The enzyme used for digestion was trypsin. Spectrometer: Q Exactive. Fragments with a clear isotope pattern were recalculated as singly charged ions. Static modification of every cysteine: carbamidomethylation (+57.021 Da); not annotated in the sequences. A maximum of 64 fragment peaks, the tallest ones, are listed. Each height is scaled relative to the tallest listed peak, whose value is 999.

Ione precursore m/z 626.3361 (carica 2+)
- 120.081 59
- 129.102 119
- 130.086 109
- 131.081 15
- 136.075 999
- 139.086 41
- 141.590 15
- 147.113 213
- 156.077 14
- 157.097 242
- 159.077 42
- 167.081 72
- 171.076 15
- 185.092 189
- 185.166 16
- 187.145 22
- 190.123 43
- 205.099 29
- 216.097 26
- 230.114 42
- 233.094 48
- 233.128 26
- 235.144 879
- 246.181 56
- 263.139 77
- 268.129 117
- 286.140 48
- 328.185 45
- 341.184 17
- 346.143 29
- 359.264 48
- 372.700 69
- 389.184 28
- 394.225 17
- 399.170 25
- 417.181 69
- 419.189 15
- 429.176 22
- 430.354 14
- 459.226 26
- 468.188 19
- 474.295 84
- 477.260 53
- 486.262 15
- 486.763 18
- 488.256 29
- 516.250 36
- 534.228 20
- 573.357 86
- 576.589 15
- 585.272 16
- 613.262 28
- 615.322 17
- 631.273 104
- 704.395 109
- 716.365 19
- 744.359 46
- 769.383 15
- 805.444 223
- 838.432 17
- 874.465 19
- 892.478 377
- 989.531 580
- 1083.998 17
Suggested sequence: YVPSTMVDLVK
Match confidence: 99%
Modifications: none
Precursor mass error: -0.3 ppm
Bond coverage: 9 of 10
Stretches of unproven order: Y1-V2
Annotation:
- 120.081 59 unknown
- 129.102 119 y1-H2O
- 130.086 109 y1-NH3
- 131.081 15 unknown
- 136.075 999 Imm-Y
- 139.086 41 unknown
- 141.590 15 unknown
- 147.113 213 y1
- 156.077 14 unknown
- 157.097 242 internal-PS-CO
- 159.077 42 unknown
- 167.081 72 internal-PS-H2O
- 171.076 15 unknown
- 185.092 189 internal-PS
- 185.166 16 unknown
- 187.145 22 unknown
- 190.123 43 unknown
- 205.099 29 internal-TM-CO
- 216.097 26 unknown
- 230.114 42 unknown
- 233.094 48 internal-TM
- 233.128 26 unknown
- 235.144 879 a2
- 246.181 56 y2
- 263.139 77 b2
- 268.129 117 internal-PST-H2O
- 286.140 48 internal-PST
- 328.185 45 internal-VDL
- 341.184 17 unknown
- 346.143 29 internal-MVD
- 359.264 48 y3
- 372.700 69 unknown
- 389.184 28 unknown
- 394.225 17 y7-H2O 2+
- 399.170 25 unknown
- 417.181 69 internal-PSTM
- 419.189 15 unknown
- 429.176 22 unknown
- 430.354 14 unknown
- 459.226 26 internal-MVDL
- 468.188 19 unknown
- 474.295 84 y4
- 477.260 53 unknown
- 486.262 15 y9-H2O 2+
- 486.763 18 y9-NH3 2+
- 488.256 29 unknown
- 516.250 36 internal-PSTMV
- 534.228 20 unknown
- 573.357 86 y5
- 576.589 15 unknown
- 585.272 16 unknown
- 613.262 28 unknown
- 615.322 17 unknown
- 631.273 104 internal-PSTMVD
- 704.395 109 y6
- 716.365 19 unknown
- 744.359 46 unknown
- 769.383 15 unknown
- 805.444 223 y7
- 838.432 17 unknown
- 874.465 19 y8-H2O
- 892.478 377 y8
- 989.531 580 y9
- 1083.998 17 unknown